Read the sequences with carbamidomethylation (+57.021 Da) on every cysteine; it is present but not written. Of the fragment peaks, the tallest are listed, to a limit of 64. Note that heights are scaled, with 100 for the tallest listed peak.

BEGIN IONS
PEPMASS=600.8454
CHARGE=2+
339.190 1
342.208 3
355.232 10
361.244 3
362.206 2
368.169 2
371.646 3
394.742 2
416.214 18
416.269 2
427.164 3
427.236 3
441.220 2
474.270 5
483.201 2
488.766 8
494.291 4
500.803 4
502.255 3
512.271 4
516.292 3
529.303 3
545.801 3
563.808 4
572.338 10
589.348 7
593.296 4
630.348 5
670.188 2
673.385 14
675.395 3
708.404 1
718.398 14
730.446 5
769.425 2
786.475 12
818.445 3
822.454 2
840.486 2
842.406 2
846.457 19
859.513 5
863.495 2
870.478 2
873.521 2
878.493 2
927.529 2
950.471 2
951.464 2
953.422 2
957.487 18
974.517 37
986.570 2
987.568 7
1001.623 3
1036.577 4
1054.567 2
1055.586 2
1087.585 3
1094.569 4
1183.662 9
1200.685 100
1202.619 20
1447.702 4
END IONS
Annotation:
m/z 361.244: y2
m/z 589.348: y4
m/z 718.398: y5
m/z 846.457: y6
m/z 974.517: y7
m/z 1087.585: y8
m/z 355.232: b3
m/z 1054.567: b8
m/z 572.338: y4-NH3
m/z 957.487: y7-NH3
m/z 1036.577: b8-H2O
m/z 1200.685: p
First choice: LIQQEDIK[+86.0368]K (confidence 80%) or LIQQEDIKK[+86.0368] (confidence 10%)
The fragments leave the site open.
Source protein: L-2-hydroxyglutarate dehydrogenase, mitochondrial (L2hgdh, Q91YP0)
Position in protein: 167-175
Species: Mus musculus

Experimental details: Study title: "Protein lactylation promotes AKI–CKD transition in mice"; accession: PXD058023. This sample is of Mus musculus origin. Sample conditions: material: kidney. The digestion used trypsin. Which instrument? timsTOF Pro. Charge deconvolution was applied to those fragments whose charge was readable.